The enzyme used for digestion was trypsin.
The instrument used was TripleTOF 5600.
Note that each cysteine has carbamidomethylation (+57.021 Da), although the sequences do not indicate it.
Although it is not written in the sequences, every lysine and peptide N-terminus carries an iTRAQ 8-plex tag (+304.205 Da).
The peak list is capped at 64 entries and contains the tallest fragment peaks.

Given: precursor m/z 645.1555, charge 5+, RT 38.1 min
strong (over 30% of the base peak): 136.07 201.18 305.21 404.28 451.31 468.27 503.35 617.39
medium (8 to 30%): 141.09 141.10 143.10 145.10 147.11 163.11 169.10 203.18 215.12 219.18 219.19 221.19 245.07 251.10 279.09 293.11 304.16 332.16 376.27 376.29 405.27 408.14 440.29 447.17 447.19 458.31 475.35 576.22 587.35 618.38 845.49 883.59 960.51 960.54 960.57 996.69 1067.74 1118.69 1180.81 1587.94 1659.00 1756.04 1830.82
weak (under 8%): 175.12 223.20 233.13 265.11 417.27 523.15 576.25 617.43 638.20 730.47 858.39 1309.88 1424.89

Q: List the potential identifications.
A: VVNIDDYEDVPAYDELALKK (confidence 99%)

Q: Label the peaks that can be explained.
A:
| m/z | ion |
|---|---|
| 332.16 | int PAY |
| 376.29 | a1 |
| 404.28 | b1 |
| 408.14 | int DYE |
| 447.19 | int PAYD |
| 451.31 | y1 |
| 475.35 | a2 |
| 503.35 | b2 |
| 576.22 | int PAYDE |
| 617.39 | b3 |
| 617.43 | int ALK |
| 730.47 | b4 |
| 960.54 | b6 |
| 996.69 | y3 |
| 1067.74 | y4 |
| 1180.81 | y5 |
| 1309.88 | y6 |
| 1424.89 | y7 |
| 1587.94 | y8 |
| 1659.00 | y9 |
| 1756.04 | y10 |

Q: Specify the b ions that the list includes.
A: b1, b2, b3, b4 and b6.